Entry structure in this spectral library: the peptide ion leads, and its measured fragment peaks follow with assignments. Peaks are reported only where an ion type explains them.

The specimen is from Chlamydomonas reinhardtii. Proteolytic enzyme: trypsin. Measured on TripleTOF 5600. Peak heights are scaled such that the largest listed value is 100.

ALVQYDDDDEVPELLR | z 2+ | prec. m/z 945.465
185.1259 [33] b2
288.1993 [33] y2
401.2922 [33] y3
627.3880 [100] y5
855.4770 [33] y7
1315.6165 [33] y11
1460.6495 [33] y12-18
1478.6770 [33] y12
1606.7142 [33] y13
Certainty: 99%